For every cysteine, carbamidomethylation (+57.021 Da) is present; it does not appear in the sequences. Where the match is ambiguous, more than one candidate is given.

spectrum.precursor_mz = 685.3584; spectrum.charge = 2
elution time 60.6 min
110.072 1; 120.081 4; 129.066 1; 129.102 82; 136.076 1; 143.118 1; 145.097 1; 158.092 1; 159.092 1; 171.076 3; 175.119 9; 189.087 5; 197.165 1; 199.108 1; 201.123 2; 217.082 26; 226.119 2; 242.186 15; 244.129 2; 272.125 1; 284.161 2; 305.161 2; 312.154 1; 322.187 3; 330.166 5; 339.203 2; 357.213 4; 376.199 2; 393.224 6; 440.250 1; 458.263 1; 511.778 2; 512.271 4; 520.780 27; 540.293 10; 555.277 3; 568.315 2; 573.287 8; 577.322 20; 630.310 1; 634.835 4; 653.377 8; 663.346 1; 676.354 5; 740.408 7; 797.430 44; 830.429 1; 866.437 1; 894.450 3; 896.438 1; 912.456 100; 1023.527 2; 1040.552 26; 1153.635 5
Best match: TDLKN[+0.9840]GSLFAFR, 99%
PTMs: deamidation on N5
Chemical formula: C62H96N16O19
Calculated mass: 1368.7038 Da
Matched intensity: 78%
Backbone bonds with an ion: 11 of 11
Protein: Vitronectin (VTN, P04004)
Residues: 165-176
Stretches of unproven order: none
Ion assignments: y1 175.119 | y2 322.187 | y3 393.224 | y4 540.293 | y5 653.377 | y6 740.408 | y7 797.430 | y8 912.456 | y9 1040.552 | y9++ 520.780 | y10 1153.635 | y10++ 577.322 | y11++ 634.835 | b2 217.082 | b3 330.166 | b4 458.263 | b5 573.287 | b6 630.310 | b8 830.429 | y1-NH3 158.092 | y2-NH3 305.161 | y3-NH3 376.199 | y8-H2O 894.450 | y9-NH3 1023.527 | y9-H2O++ 511.778 | y9-NH3++ 512.271 | y10-H2O++ 568.315 | b3-H2O 312.154 | b4-H2O 440.250 | b5-H2O 555.277 | a2 189.087 | precursor-H2O++ 676.354 | int. SL 201.123 | int. LK 242.186 | int. KN[+0.9840] 244.129 | int. DLK 357.213 | imm F 120.081

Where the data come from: Source organism: Homo sapiens. Sample conditions: material: lung tissue; clinical group: lung adenocarcinoma tumor; method: nanoLC-MS/MS, Q Exactive Plus, data-dependent, label-free. The fragmentation method was HCD.